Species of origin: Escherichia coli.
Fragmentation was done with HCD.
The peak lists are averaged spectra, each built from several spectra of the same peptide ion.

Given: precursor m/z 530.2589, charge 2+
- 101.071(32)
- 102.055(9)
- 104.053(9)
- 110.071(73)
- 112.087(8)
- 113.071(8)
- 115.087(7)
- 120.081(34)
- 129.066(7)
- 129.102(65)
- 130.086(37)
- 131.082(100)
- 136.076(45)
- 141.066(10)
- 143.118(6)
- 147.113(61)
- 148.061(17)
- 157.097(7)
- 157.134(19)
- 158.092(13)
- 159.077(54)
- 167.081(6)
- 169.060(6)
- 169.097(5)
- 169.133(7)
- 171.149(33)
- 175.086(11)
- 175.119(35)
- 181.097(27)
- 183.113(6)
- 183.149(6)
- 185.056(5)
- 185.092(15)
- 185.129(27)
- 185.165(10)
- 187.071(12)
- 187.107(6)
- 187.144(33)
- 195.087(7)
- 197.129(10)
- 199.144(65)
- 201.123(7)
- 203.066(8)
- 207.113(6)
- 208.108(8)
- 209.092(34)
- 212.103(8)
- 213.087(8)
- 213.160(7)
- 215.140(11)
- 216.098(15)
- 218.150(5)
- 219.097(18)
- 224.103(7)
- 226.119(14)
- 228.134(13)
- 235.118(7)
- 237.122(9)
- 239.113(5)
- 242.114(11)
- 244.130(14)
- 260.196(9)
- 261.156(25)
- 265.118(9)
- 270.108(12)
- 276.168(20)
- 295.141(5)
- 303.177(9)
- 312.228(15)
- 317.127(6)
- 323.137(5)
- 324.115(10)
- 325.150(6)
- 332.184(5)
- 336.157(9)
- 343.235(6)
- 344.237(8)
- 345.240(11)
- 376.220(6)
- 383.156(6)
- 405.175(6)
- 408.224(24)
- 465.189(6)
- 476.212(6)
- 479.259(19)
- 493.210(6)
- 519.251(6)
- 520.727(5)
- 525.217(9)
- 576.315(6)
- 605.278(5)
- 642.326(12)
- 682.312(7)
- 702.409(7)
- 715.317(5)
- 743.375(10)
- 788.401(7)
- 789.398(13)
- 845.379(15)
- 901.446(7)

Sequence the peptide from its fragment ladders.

The precursor ion (m/z 530.2589, charge 2+) has a neutral mass of 1058.503 Da.

y ladder as read from the C-terminus, with water plus a proton (19.018) as the base:
y1 147.113: +128.095 = K
y2 261.156: +114.043 = N
y3 408.224: +147.068 = F
y4 479.259: +71.035 = A
y5 642.326: +163.067 = Y
y6 743.375: +101.049 = T
y8 901.446: +158.071 = perhaps A + S, or G + T (order unknown)
From the end of the y ladder to the whole peptide (MH+): 158.06 = perhaps A + S, or G + T (order unknown)

Take a proton (1.007) as the start and read the b series from the N-terminus:
b2 159.077: +158.070 = perhaps A + S, or G + T (order unknown)
b3 216.098: +57.021 = G

Joining the ladders at b 216.098 and y 743.375: 101.04 = T

Together the steps give (158.070 Da)GTTYAFNK, with each open stretch written as its mass.

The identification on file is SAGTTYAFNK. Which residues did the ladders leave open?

The gap of 158.070 is SA, calculated 158.069.
Whole peptide: calculated 1058.503 Da, measured 1058.503.

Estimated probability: 99%
Assigned peaks:
m/z 131.082: a2
m/z 129.102: y1-H2O
m/z 147.113: y1
m/z 159.077: b2
m/z 136.076: Imm-Y
m/z 130.086: y1-NH3
m/z 120.081: Imm-F
m/z 261.156: y2
m/z 408.224: y3
m/z 479.259: y4
m/z 216.098: b3
m/z 244.130: y2-NH3
m/z 642.326: y5
m/z 743.375: y6
m/z 141.066: b2-H2O
m/z 336.157: int. TYA
m/z 901.446: y8